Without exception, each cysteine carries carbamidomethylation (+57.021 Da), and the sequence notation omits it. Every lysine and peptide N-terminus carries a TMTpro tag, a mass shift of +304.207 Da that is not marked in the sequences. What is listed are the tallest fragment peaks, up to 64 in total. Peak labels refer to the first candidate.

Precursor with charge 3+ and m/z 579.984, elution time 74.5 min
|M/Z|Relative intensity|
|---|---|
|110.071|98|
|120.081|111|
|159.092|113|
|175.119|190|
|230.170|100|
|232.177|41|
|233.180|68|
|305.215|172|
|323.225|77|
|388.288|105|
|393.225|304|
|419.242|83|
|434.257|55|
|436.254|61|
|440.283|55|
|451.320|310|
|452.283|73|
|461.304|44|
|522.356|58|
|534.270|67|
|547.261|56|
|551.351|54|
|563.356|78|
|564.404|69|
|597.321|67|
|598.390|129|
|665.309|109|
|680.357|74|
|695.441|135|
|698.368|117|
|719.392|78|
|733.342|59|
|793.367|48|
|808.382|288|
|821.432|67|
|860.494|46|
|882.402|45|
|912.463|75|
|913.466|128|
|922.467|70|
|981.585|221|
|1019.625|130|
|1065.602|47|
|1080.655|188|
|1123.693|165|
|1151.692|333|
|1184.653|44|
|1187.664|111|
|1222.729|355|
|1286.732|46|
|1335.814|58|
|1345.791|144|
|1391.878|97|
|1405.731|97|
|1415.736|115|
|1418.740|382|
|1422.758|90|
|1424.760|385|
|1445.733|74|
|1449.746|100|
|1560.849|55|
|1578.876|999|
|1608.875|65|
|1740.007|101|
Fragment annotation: 451.320 [y1 +K], 598.390 [y2 +F], 695.441 [y3 +P], 434.257 [b1 +E], 597.321 [b2 +Y], 698.368 [b3 +T], 912.463 [b5 +VD], 680.357 [b3-H2O], 120.081 [imm(F)], 305.215 [intact tag]
Candidate: EYTVDMPFK (highly likely, 90%)
Modified residues: only the fixed ones; Formula: C68[13C]14H126N12[15N]4O22S; Calculated mass: 1736.9304 Da; From protein: Serpin family B member 9 (Serpinb9, A0A8I6A0T8); Organism: Rattus norvegicus; Order not fixed by the main ion series: V4-D5

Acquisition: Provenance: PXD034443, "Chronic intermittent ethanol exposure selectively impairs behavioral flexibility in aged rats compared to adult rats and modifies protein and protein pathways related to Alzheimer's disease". Sample organism: Rattus norvegicus. Experimental condition: material: hippocampus; time: aged (70 weeks old at start); tmt mix: ethanol gavage and water gavage rats; fraction: 3. The sample was digested using trypsin. Instrument | Q Exactive HF.